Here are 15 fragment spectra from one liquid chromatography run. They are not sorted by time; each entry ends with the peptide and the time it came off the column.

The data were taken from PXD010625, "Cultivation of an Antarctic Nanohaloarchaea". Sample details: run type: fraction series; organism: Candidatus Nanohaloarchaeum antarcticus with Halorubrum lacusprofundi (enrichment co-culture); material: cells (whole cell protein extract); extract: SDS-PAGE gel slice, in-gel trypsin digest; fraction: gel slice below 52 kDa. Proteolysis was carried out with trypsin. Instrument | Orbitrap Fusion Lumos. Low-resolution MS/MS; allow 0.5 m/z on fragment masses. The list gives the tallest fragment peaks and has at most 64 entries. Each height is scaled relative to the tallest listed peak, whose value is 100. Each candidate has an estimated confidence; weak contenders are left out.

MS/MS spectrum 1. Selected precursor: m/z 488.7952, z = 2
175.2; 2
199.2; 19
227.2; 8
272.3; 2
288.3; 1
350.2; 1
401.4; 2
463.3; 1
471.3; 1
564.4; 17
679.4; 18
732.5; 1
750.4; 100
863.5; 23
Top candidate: LLADYLLR [99%]
Explained peaks:
- y6, 750.4
- y7, 863.5
- a2, 199.2
- y5, 679.4
- y4, 564.4
- b2, 227.2
- y3, 401.4
- y1, 175.2
- y2, 288.3
- y6-18, 732.5
RT: 36.0 min

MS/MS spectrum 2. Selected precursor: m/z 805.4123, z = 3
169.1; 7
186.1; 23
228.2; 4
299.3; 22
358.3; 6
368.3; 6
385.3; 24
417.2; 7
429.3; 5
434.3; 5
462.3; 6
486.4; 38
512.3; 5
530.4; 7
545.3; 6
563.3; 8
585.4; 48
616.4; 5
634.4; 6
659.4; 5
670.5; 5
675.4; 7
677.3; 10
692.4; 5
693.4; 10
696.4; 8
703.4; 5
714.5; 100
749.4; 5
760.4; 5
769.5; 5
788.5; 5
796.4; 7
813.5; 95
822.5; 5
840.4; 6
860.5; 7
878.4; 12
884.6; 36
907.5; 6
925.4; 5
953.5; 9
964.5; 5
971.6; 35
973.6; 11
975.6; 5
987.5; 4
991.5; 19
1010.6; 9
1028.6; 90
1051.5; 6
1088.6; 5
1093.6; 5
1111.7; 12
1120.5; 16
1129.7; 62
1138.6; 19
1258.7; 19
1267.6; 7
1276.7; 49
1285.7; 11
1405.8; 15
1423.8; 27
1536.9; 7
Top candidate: GQLYTADELFFTGSAVEVTPIR [99%]
Explained peaks:
- y6, 714.5
- y7, 813.5
- y10, 1028.6
- y11, 1129.7
- y12, 1276.7
- y5, 585.4
- y4, 486.4
- y8, 884.6
- y9, 971.6
- y13, 1423.8
- y3, 385.3
- b2, 186.1
- b3, 299.3
- b10, 1138.6
- b9, 991.5
- y12-18, 1258.7
- b21^2 or b10-18, 1120.5
- y13-18, 1405.8
- b21-18^2 or y11-18, 1111.7
- b8, 878.4
- b11, 1285.7
- b9-18, 973.6
- y10-18, 1010.6
- y9-18, 953.5
- y6-18, 696.4
- b5, 563.3
- b8-18, 860.5
- y14, 1536.9
- b11-18, 1267.6
- b2-17, 169.1
- b5-18, 545.3
- y3-17, 368.3
- b6, 634.4
- b4, 462.3
- b7, 749.4
- b6-18, 616.4
- y13-18^2, 703.4
- a4, 434.3
RT: 40.4 min

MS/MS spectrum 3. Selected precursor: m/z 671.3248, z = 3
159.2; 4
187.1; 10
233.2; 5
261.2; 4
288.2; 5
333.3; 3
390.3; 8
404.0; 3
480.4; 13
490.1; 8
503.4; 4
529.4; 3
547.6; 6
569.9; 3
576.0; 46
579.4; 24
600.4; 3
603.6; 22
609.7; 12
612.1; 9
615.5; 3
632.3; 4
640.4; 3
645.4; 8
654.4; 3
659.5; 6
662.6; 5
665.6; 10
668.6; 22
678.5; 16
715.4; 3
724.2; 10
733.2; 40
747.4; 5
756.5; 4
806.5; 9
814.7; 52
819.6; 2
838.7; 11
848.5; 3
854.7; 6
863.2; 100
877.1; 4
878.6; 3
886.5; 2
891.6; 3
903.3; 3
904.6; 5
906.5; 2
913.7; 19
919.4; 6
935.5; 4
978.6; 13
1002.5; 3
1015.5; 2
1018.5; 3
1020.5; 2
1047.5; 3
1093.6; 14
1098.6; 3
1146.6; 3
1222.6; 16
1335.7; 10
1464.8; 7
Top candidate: GETPYELEDGDKVVFSAR [99%]
Explained peaks:
- y15^2, 863.2
- y14^2, 814.7
- y15^3, 576.0
- y13^2, 733.2
- y5, 579.4
- y12^2, 668.6
- y16^2, 913.7
- y6, 678.5
- y11, 1222.6
- y10, 1093.6
- y9, 978.6
- y4, 480.4
- y16^3, 609.7
- y13-18^2, 724.2
- y12, 1335.7
- b2, 187.1
- precursor-18^3, 665.6
- y11^2, 612.1
- y7, 806.5
- y9^2, 490.1
- y13, 1464.8
- b8, 919.4
- y10^2, 547.6
- b3, 288.2
- a2, 159.2
- y7^2, 404.0
- y3, 333.3
RT: 31.4 min

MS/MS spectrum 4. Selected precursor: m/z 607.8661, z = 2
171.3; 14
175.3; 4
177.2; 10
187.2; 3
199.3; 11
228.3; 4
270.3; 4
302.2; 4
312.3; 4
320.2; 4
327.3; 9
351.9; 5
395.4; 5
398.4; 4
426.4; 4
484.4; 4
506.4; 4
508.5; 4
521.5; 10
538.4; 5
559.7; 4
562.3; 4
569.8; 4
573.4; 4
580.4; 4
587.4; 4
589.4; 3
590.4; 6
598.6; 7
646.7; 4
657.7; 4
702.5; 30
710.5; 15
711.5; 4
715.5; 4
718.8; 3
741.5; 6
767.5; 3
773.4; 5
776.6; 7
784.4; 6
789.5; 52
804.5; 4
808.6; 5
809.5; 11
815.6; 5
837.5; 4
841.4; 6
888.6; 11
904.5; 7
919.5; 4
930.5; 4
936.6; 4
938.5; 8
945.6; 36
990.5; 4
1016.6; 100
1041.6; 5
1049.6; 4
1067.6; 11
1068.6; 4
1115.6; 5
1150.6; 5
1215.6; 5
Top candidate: VVAGVSPVAFLR [99%]
Explained peaks:
- y10, 1016.6
- y7, 789.5
- y9, 945.6
- y6, 702.5
- a2, 171.3
- y8, 888.6
- b2, 199.3
- b4, 327.3
- y7^2, 395.4
- y11, 1115.6
- b5, 426.4
- a5, 398.4
- y5-18, 587.4
- y4, 506.4
- y1, 175.3
RT: 36.5 min

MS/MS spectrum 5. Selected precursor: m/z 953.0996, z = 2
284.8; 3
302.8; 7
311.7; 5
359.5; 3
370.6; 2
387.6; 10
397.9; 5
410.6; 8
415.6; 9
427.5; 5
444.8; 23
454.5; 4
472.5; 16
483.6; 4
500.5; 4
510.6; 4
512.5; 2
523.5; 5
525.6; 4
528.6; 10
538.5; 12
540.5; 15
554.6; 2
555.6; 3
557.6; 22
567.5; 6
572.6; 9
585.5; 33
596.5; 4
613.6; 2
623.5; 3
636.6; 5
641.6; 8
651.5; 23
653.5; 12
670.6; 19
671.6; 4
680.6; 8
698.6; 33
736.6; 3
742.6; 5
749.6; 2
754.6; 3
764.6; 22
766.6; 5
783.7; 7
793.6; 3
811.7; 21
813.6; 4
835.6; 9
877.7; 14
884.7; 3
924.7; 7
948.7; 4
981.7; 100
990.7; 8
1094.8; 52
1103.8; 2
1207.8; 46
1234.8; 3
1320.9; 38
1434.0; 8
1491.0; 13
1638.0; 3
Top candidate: IGPFGLLIIPAAAVQLLAK [99%]
Explained peaks:
- y10, 981.7
- y11, 1094.8
- y12, 1207.8
- y13, 1320.9
- b6, 585.5
- b7, 698.6
- a6, 557.6
- b8, 811.7
- a7, 670.6
- b5, 472.5
- y15, 1491.0
- y6-18, 653.5
- b4, 415.6
- y5, 572.6
- y14, 1434.0
- b7-18, 680.6
- a8, 783.7
- b9, 924.7
- b6-18, 567.5
- y7, 742.6
- y4-17, 427.5
- b5-18, 454.5
- y8, 813.6
- b13, 1234.8
- y5-17, 555.6
- b8-18, 793.6
- y16, 1638.0
- y9, 884.7
- y5-18, 554.6
RT: 45.3 min

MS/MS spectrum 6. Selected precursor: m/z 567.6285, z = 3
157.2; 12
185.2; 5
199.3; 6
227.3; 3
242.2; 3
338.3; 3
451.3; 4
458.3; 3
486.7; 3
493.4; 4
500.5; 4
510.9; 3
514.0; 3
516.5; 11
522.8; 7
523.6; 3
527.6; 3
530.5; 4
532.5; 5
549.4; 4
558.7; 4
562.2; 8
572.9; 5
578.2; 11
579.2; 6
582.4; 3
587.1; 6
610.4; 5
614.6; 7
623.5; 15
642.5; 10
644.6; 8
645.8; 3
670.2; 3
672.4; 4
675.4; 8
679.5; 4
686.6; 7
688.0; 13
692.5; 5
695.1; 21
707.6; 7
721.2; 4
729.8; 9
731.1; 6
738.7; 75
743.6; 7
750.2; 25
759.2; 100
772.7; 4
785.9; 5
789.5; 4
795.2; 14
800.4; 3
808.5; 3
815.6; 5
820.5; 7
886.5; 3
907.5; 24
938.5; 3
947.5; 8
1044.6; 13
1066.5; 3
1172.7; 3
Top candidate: ALGATDQHSQLQLYR [99%]
Explained peaks:
- y13^2, 759.2
- y13-18^2, 750.2
- y7, 907.5
- y11^2, 695.1
- y8, 1044.6
- a2 or y1-18, 157.2
- y9-18^2 or y9-17^2, 578.2
- y10^2, 644.6
- y5-17, 675.4
- y6, 820.5
- y8^2, 522.8
- y9^2, 587.1
- y5, 692.5
- b2, 185.2
- y14^2, 815.6
- y3, 451.3
- b3, 242.2
- y9, 1172.7
- y2, 338.3
RT: 28.0 min

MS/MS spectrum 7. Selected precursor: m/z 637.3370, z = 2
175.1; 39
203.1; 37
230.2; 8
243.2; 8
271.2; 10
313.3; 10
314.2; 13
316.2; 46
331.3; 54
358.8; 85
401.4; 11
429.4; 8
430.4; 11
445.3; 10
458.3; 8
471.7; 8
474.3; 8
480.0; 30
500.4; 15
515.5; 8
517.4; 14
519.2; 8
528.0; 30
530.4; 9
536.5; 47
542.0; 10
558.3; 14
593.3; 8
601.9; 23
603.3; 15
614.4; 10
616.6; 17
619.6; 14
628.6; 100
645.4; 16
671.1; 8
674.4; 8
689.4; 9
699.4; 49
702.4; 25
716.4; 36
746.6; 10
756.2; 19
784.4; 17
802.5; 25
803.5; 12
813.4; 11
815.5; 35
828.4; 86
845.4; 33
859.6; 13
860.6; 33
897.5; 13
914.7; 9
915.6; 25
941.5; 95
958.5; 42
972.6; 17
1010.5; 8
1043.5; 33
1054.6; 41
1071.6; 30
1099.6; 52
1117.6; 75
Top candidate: AMILEAQGERR [99%]
Explained peaks:
- precursor-18^2, 628.6
- y6^2, 358.8
- y2, 331.3
- b10, 1099.6
- y9^2, 536.5
- b3, 316.2
- y8, 958.5
- y1 or a2, 175.1
- b2, 203.1
- y6, 716.4
- y7, 845.4
- y8^2, 480.0
- y9, 1071.6
- y10^2, 601.9
- y5, 645.4
- b5, 558.3
- y4, 517.4
- y2-17 or y5-18^2, 314.2
- a4, 401.4
- b4, 429.4
RT: 25.4 min

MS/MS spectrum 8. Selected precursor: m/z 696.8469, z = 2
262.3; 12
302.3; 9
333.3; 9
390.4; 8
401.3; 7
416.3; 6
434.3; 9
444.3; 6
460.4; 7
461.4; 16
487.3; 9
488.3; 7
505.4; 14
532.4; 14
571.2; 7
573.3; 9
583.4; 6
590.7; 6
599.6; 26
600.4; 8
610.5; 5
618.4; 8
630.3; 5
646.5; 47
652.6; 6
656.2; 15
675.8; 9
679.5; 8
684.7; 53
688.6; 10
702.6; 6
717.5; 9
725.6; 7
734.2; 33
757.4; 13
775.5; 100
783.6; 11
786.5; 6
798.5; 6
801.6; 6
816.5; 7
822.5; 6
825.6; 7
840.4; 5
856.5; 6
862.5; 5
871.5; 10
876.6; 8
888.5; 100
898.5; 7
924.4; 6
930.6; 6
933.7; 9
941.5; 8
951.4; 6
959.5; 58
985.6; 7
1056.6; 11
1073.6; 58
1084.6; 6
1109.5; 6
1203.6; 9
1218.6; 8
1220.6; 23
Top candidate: ATFNALENAAQSR [99%]
Explained peaks:
- y7, 775.5
- y8, 888.5
- y9, 959.5
- y10, 1073.6
- y6, 646.5
- y11, 1220.6
- y4, 461.4
- b5, 505.4
- y5, 532.4
- y7-18, 757.4
- y2, 262.3
- y10-17, 1056.6
- y8-17, 871.5
- b5-18, 487.3
- b3-18, 302.3
- b4, 434.3
- y11-17, 1203.6
- y3, 390.4
- b6, 618.4
- y9-18, 941.5
- b12, 1218.6
- b10-18, 985.6
- y4-17, 444.3
- b4-18, 416.3
RT: 29.8 min

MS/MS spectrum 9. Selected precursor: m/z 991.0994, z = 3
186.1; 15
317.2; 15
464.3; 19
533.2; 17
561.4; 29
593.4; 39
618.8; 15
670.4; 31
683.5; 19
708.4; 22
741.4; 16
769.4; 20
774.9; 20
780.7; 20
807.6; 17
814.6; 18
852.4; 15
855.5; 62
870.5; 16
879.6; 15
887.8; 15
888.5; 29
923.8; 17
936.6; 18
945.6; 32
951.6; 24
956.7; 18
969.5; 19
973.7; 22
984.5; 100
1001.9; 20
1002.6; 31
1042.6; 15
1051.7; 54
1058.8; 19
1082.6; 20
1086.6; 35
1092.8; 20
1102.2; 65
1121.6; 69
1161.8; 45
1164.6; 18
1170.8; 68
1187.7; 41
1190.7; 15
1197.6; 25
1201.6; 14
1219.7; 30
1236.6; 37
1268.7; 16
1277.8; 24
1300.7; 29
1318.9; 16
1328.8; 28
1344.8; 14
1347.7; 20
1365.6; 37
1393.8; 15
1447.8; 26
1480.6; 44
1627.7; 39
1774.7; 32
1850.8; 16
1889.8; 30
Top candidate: NAMTDVHTVLDFFDEDHEFDEAAFR [99%]
Explained peaks:
- y8, 984.5
- y9, 1121.6
- y19^2, 1170.8
- y18^2, 1102.2
- y7, 855.5
- y17^2, 1051.7
- y19-18^2, 1161.8
- y12, 1480.6
- y5, 593.4
- y13, 1627.7
- y11, 1365.6
- y10, 1236.6
- y15^2, 945.6
- y14, 1774.7
- y15, 1889.8
- y9^2, 561.4
- b11, 1197.6
- y21^2, 1277.8
- b9-18, 951.6
- y6, 708.4
- y19^3, 780.7
- b10, 1082.6
- y11-18, 1347.7
- b7, 769.4
- y16^2, 1001.9
- b18^2, 1058.8
- b9, 969.5
- y4, 464.3
- y11^2, 683.5
- y13^2, 814.6
- y15-18^2, 936.6
- b5, 533.2
- b8, 870.5
- y21-18^2, 1268.7
- b16, 1850.8
- y23^2, 1393.8
- y17-18^2, 1042.6
- y21^3 or b8-18, 852.4
- y10^2, 618.8
- b3, 317.2
- b2, 186.1
- y14^2, 887.8
- b12, 1344.8
RT: 41.9 min

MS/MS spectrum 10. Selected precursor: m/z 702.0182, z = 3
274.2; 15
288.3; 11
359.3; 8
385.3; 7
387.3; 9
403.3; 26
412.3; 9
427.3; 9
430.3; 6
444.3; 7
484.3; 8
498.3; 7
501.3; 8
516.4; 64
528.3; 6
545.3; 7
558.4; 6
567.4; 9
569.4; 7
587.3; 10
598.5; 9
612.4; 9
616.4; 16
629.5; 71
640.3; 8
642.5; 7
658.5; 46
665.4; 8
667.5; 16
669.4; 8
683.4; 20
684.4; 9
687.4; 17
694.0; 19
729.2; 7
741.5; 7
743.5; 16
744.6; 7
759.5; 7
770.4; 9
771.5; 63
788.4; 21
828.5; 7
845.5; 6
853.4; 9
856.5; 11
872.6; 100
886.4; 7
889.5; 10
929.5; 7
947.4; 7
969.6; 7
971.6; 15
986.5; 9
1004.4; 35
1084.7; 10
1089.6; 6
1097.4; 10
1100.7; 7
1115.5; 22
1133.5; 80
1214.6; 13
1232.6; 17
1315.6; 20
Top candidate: TGDLGGDATTDEVTAAILDRL [99%]
Explained peaks:
- y8, 872.6
- b12, 1133.5
- y5, 629.5
- y4, 516.4
- y7, 771.5
- b14-18^2, 658.5
- b11, 1004.4
- y3, 403.3
- b12-18, 1115.5
- b9, 788.4
- y6-17, 683.4
- b14-18, 1315.6
- b15-18^2, 694.0
- b8, 687.4
- b13, 1232.6
- b7, 616.4
- b14^2, 667.5
- y9, 971.6
- b3, 274.2
- b13-18, 1214.6
- y2, 288.3
- b10, 889.5
- b11-18, 986.5
- y6-17 isotope, 684.4
- b4, 387.3
- y5-17, 612.4
- b12^2, 567.4
- b9-18, 770.4
- a4, 359.3
- b8-18, 669.4
- b6, 501.3
- b5, 444.3
- y3-18, 385.3
- y10, 1100.7
- y4-18, 498.3
- b12-18^2, 558.4
RT: 42.2 min

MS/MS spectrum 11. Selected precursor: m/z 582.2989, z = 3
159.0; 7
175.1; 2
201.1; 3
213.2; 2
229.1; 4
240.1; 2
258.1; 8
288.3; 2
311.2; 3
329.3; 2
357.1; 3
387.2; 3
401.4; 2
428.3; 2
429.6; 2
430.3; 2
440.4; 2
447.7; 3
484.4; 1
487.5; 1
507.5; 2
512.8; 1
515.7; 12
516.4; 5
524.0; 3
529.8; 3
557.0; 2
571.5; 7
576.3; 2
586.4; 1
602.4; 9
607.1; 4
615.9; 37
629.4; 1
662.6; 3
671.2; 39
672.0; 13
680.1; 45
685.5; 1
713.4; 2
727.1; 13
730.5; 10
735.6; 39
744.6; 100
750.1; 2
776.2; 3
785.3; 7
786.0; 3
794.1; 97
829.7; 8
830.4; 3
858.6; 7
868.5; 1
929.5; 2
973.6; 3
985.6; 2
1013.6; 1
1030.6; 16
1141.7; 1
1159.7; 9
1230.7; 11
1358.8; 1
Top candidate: SAVEQAEGDKQSNIIR [99%]
Explained peaks:
- y13^2, 744.6
- y14^2, 794.1
- y12^2, 680.1
- y13-18^2, 735.6
- b12^2 or y11^2, 615.9
- y9, 1030.6
- y9^2, 515.7
- y11 or b12, 1230.7
- y6, 730.5
- y5, 602.4
- y10, 1159.7
- y15^2, 829.7
- y7, 858.6
- b2, 159.0
- y10-18^2, 571.5
- y3^2, 201.1
- y14^3, 529.8
- b15^2, 786.0
- y8, 973.6
- b4, 387.2
- y3, 401.4
- y2, 288.3
- y12, 1358.8
- b6, 586.4
RT: 24.0 min

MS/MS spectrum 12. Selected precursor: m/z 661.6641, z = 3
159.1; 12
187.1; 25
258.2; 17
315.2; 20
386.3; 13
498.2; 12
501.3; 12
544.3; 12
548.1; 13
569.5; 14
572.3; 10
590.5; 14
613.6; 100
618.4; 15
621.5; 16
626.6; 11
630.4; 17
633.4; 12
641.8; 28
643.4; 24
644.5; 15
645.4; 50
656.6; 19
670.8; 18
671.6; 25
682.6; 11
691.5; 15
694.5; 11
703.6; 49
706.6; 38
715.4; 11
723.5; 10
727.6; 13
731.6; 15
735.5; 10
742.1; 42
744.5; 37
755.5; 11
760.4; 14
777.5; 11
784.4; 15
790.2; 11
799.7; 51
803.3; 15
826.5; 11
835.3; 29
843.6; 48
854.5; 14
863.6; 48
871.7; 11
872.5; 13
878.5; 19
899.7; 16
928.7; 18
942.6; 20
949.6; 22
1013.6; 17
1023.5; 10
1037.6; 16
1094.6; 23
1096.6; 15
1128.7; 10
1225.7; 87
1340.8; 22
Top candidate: DAAGADAADPDAVVVGEGVRK [99%]
Explained peaks:
- y12^2, 613.6
- y12, 1225.7
- y16^2, 799.7
- y6, 645.4
- y18^2, 863.6
- y8, 843.6
- y15^2, 742.1
- y14^2, 706.6
- y7, 744.5
- y17^2, 835.3
- b2, 187.1
- b8, 643.4
- y13, 1340.8
- b4, 315.2
- y9, 942.6
- y13^2, 670.8
- y10, 1013.6
- b3, 258.2
- y18-18^2, 854.5
- b5, 386.3
- a2, 159.1
- b6, 501.3
- y11, 1128.7
- b7, 572.3
RT: 27.9 min

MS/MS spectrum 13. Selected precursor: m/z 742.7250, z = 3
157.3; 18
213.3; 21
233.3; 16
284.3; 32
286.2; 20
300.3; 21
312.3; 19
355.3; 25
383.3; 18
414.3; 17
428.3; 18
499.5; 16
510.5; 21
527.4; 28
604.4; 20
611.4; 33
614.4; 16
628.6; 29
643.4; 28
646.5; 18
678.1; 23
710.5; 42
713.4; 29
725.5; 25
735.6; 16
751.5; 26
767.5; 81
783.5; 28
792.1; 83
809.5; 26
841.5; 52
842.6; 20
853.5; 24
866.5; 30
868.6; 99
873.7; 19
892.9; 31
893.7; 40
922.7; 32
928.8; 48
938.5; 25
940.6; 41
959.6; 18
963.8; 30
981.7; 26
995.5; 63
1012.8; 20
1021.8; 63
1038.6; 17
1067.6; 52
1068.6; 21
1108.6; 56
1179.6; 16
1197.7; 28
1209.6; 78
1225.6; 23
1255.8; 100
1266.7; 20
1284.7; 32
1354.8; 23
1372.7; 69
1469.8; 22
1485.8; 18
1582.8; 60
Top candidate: ALDAATDVDVPAKVVDWLEAK [99%]
Explained peaks:
- y11, 1255.8
- y19^2, 1021.8
- y17^2, 928.8
- b18^2, 940.6
- y16^2, 892.9
- y11^2, 628.6
- y18^3, 643.4
- y12^2, 678.1
- y12, 1354.8
- y13, 1469.8
- b3, 300.3
- y19-18^2, 1012.8
- y8, 959.6
- y5, 646.5
- a5, 414.3
- y13^2, 735.6
RT: 40.4 min

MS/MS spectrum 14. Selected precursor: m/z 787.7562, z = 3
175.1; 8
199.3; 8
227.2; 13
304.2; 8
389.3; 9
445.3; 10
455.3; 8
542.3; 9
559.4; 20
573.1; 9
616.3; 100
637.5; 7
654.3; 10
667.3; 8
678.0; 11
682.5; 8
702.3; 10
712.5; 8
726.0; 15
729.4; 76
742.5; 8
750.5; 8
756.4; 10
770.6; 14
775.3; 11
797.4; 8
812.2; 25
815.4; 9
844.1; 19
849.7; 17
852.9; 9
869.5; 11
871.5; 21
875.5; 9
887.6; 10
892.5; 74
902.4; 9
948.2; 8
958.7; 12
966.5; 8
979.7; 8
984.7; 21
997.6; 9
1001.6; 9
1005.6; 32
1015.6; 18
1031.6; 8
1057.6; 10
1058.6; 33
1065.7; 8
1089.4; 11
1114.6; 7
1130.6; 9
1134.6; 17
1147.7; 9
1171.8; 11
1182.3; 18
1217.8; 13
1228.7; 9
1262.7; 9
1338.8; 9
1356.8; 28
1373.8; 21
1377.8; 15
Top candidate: ILVESLTDIDQELYLGAVVDR [99%]
Explained peaks:
- y6, 616.3
- y7, 729.4
- y8, 892.5
- y9, 1005.6
- b12, 1356.8
- b8, 871.5
- b9, 984.7
- y5, 559.4
- y10, 1134.6
- y12, 1377.8
- b2, 227.2
- b7, 756.4
- b12-18, 1338.8
- y8-17, 875.5
- b5 or y5-17, 542.3
- y11, 1262.7
- y3, 389.3
- b4, 455.3
- a2, 199.3
- b9-18, 966.5
- y1, 175.1
- y7-17, 712.5
- b6-18, 637.5
RT: 42.6 min

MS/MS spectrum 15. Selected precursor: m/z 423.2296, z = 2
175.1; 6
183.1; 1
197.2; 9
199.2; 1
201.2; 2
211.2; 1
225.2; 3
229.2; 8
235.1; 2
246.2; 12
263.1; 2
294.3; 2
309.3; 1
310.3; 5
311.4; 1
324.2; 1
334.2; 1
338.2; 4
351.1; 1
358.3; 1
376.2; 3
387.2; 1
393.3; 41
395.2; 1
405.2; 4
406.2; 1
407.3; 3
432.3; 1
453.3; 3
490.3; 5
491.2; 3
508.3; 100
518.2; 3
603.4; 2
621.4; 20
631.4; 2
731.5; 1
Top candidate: (-17.03)-QLIDFAR [99%]
Explained peaks:
- y4, 508.3
- y3, 393.3
- y5, 621.4
- y2, 246.2
- a2, 197.2
- y2-17, 229.2
- y1, 175.1
- a3, 310.3
- y4-18, 490.3
- b3, 338.2
- b2, 225.2
- b4, 453.3
- y3-17, 376.2
- y5-18, 603.4
RT: 38.0 min